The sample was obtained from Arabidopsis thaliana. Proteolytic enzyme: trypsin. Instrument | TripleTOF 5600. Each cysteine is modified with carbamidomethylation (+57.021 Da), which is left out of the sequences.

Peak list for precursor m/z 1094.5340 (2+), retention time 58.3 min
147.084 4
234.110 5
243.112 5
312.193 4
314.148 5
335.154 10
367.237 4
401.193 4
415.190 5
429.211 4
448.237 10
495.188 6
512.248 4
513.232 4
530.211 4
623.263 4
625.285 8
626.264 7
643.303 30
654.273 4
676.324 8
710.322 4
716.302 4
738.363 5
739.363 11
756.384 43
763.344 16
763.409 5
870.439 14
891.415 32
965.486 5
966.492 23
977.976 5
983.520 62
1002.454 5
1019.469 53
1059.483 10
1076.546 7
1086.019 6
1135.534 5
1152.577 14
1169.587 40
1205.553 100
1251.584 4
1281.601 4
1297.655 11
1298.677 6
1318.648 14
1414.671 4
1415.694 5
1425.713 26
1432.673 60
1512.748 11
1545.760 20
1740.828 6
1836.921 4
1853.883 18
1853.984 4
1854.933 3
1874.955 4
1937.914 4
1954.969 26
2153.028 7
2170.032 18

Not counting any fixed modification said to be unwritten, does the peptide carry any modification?
No modifications to list.

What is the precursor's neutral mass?
The value is 2187.053 Da, the product of (m/z − 1.00728) and 2.

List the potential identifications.
NQATDIINLWQQSGGNLTSQ
Confidence: almost certain, 99%

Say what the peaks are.
234.110 = y2, 243.112 = b2, 314.148 = b3, 335.154 = y3, 415.190 = b4, 448.237 = y4, 530.211 = b5, 625.285 = b6-H2O, 626.264 = b6-NH3, 643.303 = b6, 676.324 = y7, 738.363 = b7-H2O, 739.363 = b7-NH3, 756.384 = b7, 763.344 = y8, 870.439 = b8, 891.415 = y9, 965.486 = b9-H2O, 966.492 = b9-NH3, 983.520 = b9, 1002.454 = y10-NH3, 1019.469 = y10, 1086.019 = precursor-NH3++, 1152.577 = b10-NH3, 1169.587 = b10, 1205.553 = y11, 1297.655 = b11, 1298.677 = b11 isotope, 1318.648 = y12, 1414.671 = y13-H2O, 1415.694 = y13-NH3, 1425.713 = b12, 1432.673 = y13, 1512.748 = b13, 1545.760 = y14, 1740.828 = b16, 1836.921 = b17-NH3, 1853.883 = b17, 1874.955 = y17, 1937.914 = b18-NH3, 1954.969 = b18